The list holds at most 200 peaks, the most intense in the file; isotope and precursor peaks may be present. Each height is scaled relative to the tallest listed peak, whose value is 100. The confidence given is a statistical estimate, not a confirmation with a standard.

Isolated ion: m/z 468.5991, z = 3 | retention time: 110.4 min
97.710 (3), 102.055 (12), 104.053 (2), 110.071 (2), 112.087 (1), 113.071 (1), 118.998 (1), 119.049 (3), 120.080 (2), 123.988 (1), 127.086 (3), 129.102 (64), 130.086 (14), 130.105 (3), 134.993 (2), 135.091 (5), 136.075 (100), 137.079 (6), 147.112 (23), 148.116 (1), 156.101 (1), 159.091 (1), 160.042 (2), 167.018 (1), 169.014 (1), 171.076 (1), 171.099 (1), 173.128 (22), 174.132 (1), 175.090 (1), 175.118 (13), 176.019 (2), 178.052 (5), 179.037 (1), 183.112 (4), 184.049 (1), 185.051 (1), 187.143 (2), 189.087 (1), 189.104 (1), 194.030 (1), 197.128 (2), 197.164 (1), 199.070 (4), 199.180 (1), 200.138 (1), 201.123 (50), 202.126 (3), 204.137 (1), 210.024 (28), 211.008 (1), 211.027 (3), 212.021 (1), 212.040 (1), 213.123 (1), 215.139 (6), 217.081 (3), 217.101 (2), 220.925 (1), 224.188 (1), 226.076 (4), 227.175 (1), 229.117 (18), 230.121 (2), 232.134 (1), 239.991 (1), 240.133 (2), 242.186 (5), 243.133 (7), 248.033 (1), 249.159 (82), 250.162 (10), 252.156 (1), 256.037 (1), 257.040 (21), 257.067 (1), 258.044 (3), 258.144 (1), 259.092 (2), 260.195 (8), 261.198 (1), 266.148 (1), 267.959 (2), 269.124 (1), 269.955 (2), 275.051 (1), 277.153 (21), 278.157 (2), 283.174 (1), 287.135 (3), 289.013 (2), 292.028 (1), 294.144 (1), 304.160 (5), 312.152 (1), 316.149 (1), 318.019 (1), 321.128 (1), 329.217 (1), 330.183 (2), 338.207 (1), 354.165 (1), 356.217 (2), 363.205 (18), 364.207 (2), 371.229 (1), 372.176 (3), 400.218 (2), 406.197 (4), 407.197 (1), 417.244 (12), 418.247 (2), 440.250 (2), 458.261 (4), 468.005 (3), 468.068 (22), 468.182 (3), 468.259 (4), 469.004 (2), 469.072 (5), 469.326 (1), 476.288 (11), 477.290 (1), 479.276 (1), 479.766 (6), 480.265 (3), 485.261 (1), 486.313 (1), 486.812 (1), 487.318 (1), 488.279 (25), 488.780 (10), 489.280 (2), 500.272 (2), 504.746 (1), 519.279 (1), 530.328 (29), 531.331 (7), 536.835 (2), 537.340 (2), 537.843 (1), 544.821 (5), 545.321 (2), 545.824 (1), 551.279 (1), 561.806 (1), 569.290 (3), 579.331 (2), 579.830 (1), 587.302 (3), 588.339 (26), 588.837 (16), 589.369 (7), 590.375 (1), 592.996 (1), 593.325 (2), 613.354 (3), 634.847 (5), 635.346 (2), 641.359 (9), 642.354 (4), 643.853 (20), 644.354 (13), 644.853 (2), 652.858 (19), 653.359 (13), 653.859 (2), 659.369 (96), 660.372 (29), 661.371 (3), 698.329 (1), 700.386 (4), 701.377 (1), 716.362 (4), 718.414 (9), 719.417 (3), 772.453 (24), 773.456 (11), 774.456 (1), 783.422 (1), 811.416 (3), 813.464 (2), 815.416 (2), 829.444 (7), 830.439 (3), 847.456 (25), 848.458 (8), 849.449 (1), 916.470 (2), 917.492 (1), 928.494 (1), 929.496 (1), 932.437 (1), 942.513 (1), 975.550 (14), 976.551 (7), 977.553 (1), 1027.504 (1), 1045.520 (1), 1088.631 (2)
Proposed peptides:
#1 VESLKEELICLK: 0.50
#2 VESLKEELLCLK: 0.50
These differ only by I and L, which have the same mass.
Precursor neutral mass: 1402.775 Da
Assignments (best match):
ion	m/z
y1	147.112
y2	260.195
y3	363.205
y4	476.288
y5	589.369
y6	718.414
y7	847.456
y8	975.550
y8²⁺	488.279
y9	1088.631
y9²⁺	544.821
y10²⁺	588.339
y11²⁺	652.858
b2	229.117
b3	316.149
b7	815.416
b8	928.494
y1-H2O	129.102
y1-NH3	130.086
y2-H2O	242.186
y7-H2O	829.444
y8-H2O²⁺	479.276
y8-NH3²⁺	479.766
y10-H2O²⁺	579.331
y11-H2O²⁺	643.853
a2	201.123
internal-SLK	329.217
internal-LIC	330.183
internal-ELI-H2O	338.207
internal-EEL-H2O	354.165
internal-ELI	356.217
internal-LKE	371.229
internal-EEL	372.176
internal-ESLK	458.261
internal-EELI	485.261
internal-LKEE	500.272
imm E	102.055
y1-H2O+i	130.105
y1+i	148.116
a2+i	202.126
b2+i	230.121
y2+i	261.198
y3+i	364.207
y4+i	477.290
y8-NH3²⁺+i	480.265
y8²⁺+i	488.780
y8²⁺+2i	489.280
y9²⁺+i	545.321
y9²⁺+2i	545.824
y10-H2O²⁺+i	579.830
y10²⁺+i	588.837
y5+i	590.375
y11-H2O²⁺+i	644.354
y11-H2O²⁺+2i	644.853
y11²⁺+i	653.359
y11²⁺+2i	653.859
y6+i	719.417
y7+i	848.458
b8+i	929.496
y8+i	976.551
y8+2i	977.553

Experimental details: Species listed for the study: Homo sapiens and Mus musculus. The proteins had been digested by trypsin. Instrument: Q Exactive.